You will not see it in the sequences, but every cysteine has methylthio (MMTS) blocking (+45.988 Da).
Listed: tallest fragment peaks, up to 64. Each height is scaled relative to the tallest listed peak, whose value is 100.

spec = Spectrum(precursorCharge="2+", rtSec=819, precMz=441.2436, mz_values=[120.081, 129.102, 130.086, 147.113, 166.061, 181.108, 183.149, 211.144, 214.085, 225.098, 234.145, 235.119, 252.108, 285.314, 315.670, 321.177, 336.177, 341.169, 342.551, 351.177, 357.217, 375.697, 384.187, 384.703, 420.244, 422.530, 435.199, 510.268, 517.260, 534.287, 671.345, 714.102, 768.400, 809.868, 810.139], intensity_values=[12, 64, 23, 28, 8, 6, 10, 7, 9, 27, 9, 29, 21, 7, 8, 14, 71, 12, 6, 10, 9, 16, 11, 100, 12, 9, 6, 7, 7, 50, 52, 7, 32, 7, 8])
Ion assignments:
y1+ +K 147.113
y2+ +S 234.145
y3+ +S 321.177
y4+ +V 420.244
y5+ +N 534.287
y6+ +H 671.345
y6++ 336.177
y7+ +P 768.400
y7++ 384.703
b2+ +IP 211.144
y1-H2O+ 129.102
y1-NH3+ 130.086
y5-NH3+ 517.260
y7-H2O++ 375.697
b6-H2O++ 315.670
a2+ 183.149
internal-PH 235.119
internal-HN 252.108
internal-HNV 351.177
Interpretation: IPHNVSSK
Confidence: 99%
Formula: C38H64N12O12; Theoretical neutral mass: 880.4767 Da; Mass error: -4.6 ppm; Share of listed intensity explained: 79%; Bonds covered: 7 of 7; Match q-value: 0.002; Source protein: Uncharacterized protein (AXG93_3384s1030, A0A176WEW8); Protein positions: 307-314; Taxon: Marchantia polymorpha

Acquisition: Sample: Marchantia polymorpha. Digestion enzyme: trypsin. Mass spectrometer: Orbitrap Exploris 480. Fragmentation method: HCD.